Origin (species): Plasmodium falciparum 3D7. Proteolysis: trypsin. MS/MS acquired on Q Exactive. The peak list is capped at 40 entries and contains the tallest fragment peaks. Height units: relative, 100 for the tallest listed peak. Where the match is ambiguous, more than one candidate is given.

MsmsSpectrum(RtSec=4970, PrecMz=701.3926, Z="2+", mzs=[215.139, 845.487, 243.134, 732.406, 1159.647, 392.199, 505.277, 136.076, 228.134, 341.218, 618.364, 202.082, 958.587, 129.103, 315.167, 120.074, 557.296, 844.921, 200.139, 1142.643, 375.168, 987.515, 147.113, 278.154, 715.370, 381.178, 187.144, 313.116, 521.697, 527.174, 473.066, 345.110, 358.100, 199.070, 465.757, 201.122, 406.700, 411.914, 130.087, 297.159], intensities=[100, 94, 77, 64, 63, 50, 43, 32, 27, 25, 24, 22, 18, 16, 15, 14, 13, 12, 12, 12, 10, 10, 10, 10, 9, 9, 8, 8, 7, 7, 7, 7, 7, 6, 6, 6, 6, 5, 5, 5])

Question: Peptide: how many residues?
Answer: Its length is 12 residues.

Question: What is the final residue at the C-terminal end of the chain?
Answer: Lysine [K].

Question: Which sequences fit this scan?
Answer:
- IESNLLNILNMK (very strong)

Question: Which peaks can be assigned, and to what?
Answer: {"y(1)-H2O": 129.103, "y(1)-NH3": 130.087, "y(1)": 147.113, "internal-NL-CO": 200.139, "internal-SN": 202.082, "a(2)": 215.139, "internal-NL": 228.134, "b(2)": 243.134, "y(2)": 278.154, "internal-SNL": 315.167, "internal-NLL": 341.218, "y(3)-NH3": 375.168, "y(3)": 392.199, "y(4)": 505.277, "b(5)": 557.296, "y(5)": 618.364, "y(6)-NH3": 715.370, "y(6)": 732.406, "y(7)": 845.487, "y(8)": 958.587, "y(10)-NH3": 1142.643, "y(10)": 1159.647}

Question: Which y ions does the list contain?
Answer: y1, y2, y3, y4, y5, y6, y7, y8 and y10.